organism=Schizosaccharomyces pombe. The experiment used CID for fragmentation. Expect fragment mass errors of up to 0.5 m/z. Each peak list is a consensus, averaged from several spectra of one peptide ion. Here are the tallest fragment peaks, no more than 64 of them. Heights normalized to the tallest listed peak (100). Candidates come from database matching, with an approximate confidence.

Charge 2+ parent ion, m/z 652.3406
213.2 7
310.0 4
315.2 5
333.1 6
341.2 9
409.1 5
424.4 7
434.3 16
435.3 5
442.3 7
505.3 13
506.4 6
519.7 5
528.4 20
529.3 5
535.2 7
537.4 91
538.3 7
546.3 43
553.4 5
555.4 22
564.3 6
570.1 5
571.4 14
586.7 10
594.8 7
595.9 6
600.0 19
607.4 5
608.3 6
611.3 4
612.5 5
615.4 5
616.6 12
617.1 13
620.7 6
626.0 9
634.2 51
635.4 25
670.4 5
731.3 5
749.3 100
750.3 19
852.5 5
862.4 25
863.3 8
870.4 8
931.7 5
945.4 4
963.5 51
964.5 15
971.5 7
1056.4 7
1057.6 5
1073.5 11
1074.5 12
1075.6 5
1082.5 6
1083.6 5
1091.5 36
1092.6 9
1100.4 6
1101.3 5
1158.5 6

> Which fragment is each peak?
mz,ion
213.2,b2
315.2,y3-H2O
333.1,y3
341.2,b3
424.4,b4-H2O
434.3,y4
435.3,y4 isotope
442.3,b4
505.3,y5
506.4,y5 isotope
537.4,b5-H2O
546.3,y10++
555.4,b5
634.2,y6
670.4,b6
731.3,y7-H2O
749.3,y7
750.3,y7 isotope
852.5,b8-H2O
862.4,y8
863.3,y8 isotope
870.4,b8
945.4,y9-H2O
963.5,y9
964.5,y9 isotope
971.5,b9
1073.5,y10-H2O
1074.5,y10-NH3
1075.6,y10-NH3 isotope
1082.5,b10-H2O
1091.5,y10
1092.6,y10 isotope
1100.4,b10
1101.3,b10 isotope

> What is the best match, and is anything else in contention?
IVQTLDEATEGK (prob. 99%)

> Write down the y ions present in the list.
y3, y4, y5, y6, y7, y8, y9 and y10.